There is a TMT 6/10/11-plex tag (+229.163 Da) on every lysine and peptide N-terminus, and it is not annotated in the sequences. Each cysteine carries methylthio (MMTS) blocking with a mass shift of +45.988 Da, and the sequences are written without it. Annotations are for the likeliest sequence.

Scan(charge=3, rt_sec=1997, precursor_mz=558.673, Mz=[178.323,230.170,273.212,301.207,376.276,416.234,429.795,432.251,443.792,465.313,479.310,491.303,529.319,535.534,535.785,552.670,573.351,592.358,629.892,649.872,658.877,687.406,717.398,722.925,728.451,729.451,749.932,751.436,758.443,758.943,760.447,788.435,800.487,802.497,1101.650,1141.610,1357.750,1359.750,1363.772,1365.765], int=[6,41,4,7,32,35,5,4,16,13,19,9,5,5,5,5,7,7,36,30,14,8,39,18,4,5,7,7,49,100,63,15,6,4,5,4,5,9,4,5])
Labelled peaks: y1 (376.276), y2 (491.303), y4 (717.398), y5 (788.435), y6²⁺ (573.351), y7²⁺ (629.892), y8²⁺ (687.406), b1 (301.207), b2 (416.234), b3 (529.319), b4²⁺ (443.792), b5²⁺ (479.310), b7²⁺ (592.358), b8²⁺ (649.872), a1 (273.212), precursor-H2O³⁺ (552.670), whole tag (230.170)
Sequence: ADIKAPEDK
P(correct): 99%
Competing matches: none in contention
Explained intensity: 48%
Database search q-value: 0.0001
Taxon: Mus musculus
Measured neutral mass: 1672.997 Da
Stretches of unproven order: P6-E7

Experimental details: Species: Mus musculus. The sample: strain: C57BL/6J; material: quadriceps muscle; extract: TiO2 phosphopeptide enrichment (acetyl-lysine flow-through); sex: male; mixed groups: young, aged, aged + Corylin, pooled reference. Proteins were proteolysed with trypsin. Which instrument? Orbitrap Fusion Lumos.